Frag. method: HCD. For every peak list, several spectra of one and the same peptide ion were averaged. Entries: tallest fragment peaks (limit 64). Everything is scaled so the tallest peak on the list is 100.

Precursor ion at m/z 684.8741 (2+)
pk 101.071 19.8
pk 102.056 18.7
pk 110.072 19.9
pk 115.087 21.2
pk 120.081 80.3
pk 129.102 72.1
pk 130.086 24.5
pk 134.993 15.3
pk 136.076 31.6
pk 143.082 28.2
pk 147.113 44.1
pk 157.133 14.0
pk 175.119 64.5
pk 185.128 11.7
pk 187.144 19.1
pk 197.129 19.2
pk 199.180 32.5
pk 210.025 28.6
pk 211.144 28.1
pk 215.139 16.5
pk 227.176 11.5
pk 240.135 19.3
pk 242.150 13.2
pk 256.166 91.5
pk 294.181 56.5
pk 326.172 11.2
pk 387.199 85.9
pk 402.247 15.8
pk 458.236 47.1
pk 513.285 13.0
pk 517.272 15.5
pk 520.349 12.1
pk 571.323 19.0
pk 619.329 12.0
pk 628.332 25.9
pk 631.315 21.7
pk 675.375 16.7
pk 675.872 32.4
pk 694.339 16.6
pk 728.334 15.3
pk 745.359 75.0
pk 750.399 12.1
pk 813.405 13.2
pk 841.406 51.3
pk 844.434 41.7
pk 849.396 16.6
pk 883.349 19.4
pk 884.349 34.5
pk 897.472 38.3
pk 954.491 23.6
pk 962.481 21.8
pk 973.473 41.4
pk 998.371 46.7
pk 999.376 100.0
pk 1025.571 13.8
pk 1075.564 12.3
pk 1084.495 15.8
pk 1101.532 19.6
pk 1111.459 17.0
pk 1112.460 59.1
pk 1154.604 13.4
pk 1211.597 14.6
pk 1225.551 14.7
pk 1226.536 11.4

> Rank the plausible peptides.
{"LTEKFDDIIFK": "very strong, 99%"}

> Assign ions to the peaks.
F immonium = 120.08 | y1-H2O = 129.10 | y2 = 294.18 | y1 = 147.11 | y7 = 897.47 | parent-H2O(2+) = 675.87 | y10(2+) = 628.33 | y1-NH3 = 130.09 | b8 = 962.48 | b2-H2O = 197.13 | a2 = 187.14 | E immonium = 102.06 | b7 = 849.40 | b2 = 215.14 | y8 = 1025.57 | y9 = 1154.60 | y8(2+) = 513.29 | b9 = 1075.56 | y4 = 520.35 | y6 = 750.40 | b3-H2O = 326.17